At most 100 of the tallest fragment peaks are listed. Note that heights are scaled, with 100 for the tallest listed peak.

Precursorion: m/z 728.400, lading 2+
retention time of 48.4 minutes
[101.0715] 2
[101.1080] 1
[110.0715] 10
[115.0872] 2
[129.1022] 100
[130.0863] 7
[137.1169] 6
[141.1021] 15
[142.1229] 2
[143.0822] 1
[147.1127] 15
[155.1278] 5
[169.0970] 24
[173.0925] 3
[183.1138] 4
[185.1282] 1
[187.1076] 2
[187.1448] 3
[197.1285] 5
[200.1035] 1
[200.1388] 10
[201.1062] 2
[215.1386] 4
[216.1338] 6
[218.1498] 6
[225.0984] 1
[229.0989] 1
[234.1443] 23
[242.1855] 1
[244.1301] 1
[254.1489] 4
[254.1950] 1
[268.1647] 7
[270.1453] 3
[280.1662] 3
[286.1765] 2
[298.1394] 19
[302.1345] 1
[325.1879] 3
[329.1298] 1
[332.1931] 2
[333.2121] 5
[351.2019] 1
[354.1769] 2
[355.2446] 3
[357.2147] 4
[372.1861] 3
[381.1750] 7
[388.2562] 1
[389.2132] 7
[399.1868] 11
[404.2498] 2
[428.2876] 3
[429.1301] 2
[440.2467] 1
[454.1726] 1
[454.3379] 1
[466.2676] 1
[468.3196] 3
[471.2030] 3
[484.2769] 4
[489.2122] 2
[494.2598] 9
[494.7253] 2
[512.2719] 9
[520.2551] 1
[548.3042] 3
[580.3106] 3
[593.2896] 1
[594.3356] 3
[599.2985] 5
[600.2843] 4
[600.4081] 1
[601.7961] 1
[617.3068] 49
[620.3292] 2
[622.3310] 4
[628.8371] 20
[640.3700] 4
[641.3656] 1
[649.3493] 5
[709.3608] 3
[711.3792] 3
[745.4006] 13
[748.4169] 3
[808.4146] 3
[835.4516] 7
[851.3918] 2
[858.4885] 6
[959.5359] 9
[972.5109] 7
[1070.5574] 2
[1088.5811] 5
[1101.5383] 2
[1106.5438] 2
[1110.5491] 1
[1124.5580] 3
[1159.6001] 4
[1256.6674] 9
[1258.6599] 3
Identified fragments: 147.11 (y1 +K); 218.15 (y2 +A); 332.19 (y3 +N); 389.21 (y4 +G); 520.26 (y5 +M); 617.31 (y6 +P); 745.40 (y7 +K); 858.49 (y8 +L); 959.54 (y9 +T); 1088.58 (y10 +E); 580.31 (y11^2 +A); 1256.67 (y12 +P); 628.84 (y12^2); 200.14 (b2 +AK); 129.10 (y1-18); 130.09 (y1-17); 372.19 (y4-17); 600.28 (y6-17); 1070.56 (y10-18); 620.33 (y12-17^2); 183.11 (b2-17); 280.17 (b3-17); 351.20 (b4-17); 298.14 (int PAE); 302.13 (int AET); 399.19 (int PAET); 471.20 (int PMGNA); 512.27 (int PAETL); 640.37 (int PAETLK); 101.11 (imm K)
Possible sequences:
  AKPAETLKPMGNAK (0.99)
Molecular formula: C63H110N18O19S
Explained intensity: 55%
From protein: Myosin light chain kinase, smooth muscle (MYLK, Q15746)
Protein positions: 1029-1042

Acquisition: The sample under study is from Homo sapiens. Recorded for this sample: material: eutopic endometrial stromal cells; method: SILAC spike-in standard, Q Exactive LC-MS/MS. The data were collected using HCD fragmentation.